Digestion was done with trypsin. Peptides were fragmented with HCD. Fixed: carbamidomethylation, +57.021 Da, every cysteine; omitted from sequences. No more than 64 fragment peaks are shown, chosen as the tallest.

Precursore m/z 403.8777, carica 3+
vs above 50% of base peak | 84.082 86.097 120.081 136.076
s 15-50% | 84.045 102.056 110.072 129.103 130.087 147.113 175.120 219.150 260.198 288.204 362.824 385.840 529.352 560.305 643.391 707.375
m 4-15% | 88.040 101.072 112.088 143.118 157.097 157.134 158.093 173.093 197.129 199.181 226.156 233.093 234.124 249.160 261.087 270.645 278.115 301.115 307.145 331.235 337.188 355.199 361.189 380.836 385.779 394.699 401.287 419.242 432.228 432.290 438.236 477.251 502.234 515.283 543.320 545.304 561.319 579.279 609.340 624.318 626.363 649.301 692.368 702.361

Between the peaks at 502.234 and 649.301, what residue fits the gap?
The match is phenylalanine (F): gap 147.067, residue mass 147.068.

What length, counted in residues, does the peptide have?
The peptide is 10 residues long.

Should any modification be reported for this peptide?
Yes. The peptide carries the following: oxidation on M4.

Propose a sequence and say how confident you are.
{"KPEM[+15.9949]FETAIK": "almost certain"}

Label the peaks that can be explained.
{"84.045": "imm(E-H2O)", "84.082": "imm(K-NH3)", "86.097": "imm(L/I)", "102.056": "imm(E)", "120.081": "imm(F)", "129.103": "y1-H2O", "130.087": "y1-NH3", "147.113": "y1", "226.156": "b2", "260.198": "y2", "331.235": "y3", "337.188": "b3-H2O", "355.199": "b3", "438.236": "b4-CH4SO", "502.234": "b4", "543.320": "y5-H2O", "649.301": "b5"}

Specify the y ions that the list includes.
y1, y2 and y3.

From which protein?
General transcription factor II-I (GTF2I, P78347), residues 807 to 816.

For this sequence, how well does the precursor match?
The error is +0.1 ppm, given a calculated m/z of 403.8776.